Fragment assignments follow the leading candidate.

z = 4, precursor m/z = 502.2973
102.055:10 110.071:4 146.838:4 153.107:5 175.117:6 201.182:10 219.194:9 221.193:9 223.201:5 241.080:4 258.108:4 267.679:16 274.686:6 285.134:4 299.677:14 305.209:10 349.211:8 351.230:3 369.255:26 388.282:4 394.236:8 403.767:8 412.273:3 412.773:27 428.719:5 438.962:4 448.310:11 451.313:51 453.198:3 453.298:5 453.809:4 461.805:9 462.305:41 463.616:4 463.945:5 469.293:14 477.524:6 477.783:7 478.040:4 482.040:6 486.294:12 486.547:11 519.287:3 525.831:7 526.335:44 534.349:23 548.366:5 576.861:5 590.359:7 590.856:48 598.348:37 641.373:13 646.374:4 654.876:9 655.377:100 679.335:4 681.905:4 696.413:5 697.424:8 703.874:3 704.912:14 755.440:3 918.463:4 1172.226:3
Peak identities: {"102.06": "imm. E", "258.11": "internal-QE", "267.68": "y2-CH4SO^2", "299.68": "y2^2", "305.21": "whole tag", "349.21": "y3^2", "369.26": "b1^2", "403.77": "b2-H2O^2", "412.77": "b2^2", "451.31": "y1", "453.30": "b3-H2O^2", "462.31": "b3^2", "486.29": "precursor-CH4SO^4", "486.55": "precursor-CH4SO^4 isotope", "526.34": "b4^2", "534.35": "y2-CH4SO", "590.86": "b5^2", "598.35": "y2", "646.37": "b6-H2O^2", "655.38": "b6^2", "704.91": "b7^2"}
Sequence: (itraq8)-K(itraq8)SVQEEVM(ox)K(itraq8)
Assignment confidence: very strong, 99%
Next best: none close
Mods: an iTRAQ 8-plex tag on the N-terminus, an iTRAQ 8-plex tag on K1, oxidation on M8 and an iTRAQ 8-plex tag on K9; Formula: C66[13C]21H152N21[15N]3O26S; Monoisotopic mass: 2005.1646 Da; Precursor error: -2.2 ppm; Share of listed intensity explained: 67%; Observed mass: 2005.160 Da; Stretches of unproven order: none

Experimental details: The sample was prepared from Phaeodactylum tricornutum. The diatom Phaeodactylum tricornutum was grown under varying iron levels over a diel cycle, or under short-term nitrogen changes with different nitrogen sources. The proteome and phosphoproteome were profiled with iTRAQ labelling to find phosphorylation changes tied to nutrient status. Conditions of this sample: material: cells; fraction: fraction 4. The peptides were measured on LTQ Orbitrap Velos.